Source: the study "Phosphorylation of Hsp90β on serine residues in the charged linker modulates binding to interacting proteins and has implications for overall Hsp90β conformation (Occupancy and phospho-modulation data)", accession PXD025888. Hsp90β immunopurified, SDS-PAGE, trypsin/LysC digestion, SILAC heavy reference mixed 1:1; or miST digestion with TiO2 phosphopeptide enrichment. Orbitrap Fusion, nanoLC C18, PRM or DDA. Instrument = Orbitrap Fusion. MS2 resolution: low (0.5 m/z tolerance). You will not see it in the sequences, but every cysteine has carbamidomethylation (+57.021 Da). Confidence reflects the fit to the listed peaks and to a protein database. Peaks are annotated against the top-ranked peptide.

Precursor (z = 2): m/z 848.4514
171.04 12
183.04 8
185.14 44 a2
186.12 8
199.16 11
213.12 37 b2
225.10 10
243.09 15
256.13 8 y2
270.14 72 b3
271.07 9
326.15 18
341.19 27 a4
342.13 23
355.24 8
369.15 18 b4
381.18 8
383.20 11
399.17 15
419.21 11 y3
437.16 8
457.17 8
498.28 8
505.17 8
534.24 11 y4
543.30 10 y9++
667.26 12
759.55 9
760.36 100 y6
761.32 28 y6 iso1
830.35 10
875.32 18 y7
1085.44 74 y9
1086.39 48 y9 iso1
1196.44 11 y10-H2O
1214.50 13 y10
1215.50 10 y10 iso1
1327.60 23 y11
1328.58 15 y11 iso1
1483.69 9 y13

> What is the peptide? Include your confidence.
VIGVLEPLDPEDYTK[+8.0142], 0.99

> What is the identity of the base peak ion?
The signal at m/z 760.36 is annotated y6: the last 6 residues (PEDYTK), charge 1+.

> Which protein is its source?
Elongation factor G, mitochondrial (GFM1, Q96RP9), residues 552 to 566.

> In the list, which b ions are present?
b2, b3 and b4.

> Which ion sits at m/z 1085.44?
The signal at m/z 1085.44 corresponds to y9, namely the last 9 residues (PLDPEDYTK), charge 1+.